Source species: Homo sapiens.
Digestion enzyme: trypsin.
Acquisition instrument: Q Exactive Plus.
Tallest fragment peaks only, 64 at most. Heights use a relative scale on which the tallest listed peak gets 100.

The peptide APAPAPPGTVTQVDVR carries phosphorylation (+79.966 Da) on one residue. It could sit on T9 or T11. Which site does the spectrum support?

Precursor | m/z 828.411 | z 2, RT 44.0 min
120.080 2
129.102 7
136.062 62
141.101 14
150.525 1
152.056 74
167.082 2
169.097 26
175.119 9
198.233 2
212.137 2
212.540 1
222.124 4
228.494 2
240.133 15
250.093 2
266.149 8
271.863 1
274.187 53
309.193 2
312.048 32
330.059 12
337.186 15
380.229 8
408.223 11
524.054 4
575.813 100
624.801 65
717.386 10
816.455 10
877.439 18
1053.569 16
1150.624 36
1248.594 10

The modification lies on T9, hence APAPAPPGT[Phospho]VTQVDVR. T9, not T11, is consistent with y6 at 717.386 and y7 at 816.455.

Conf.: 0.99
Peak labels: a2 = 141.101, b2 = 169.097, y1 = 175.119, a3 = 212.137, b3-H2O = 222.124, b3 = 240.133, int. PAP = 266.149, y2 = 274.187, a4 = 309.193, b4 = 337.186, a5 = 380.229, b5 = 408.223, y11-H3PO4++ = 575.813, y11++ = 624.801, y6 = 717.386, y7 = 816.455, y10-H3PO4 = 1053.569, y11-H3PO4 = 1150.624, y11 = 1248.594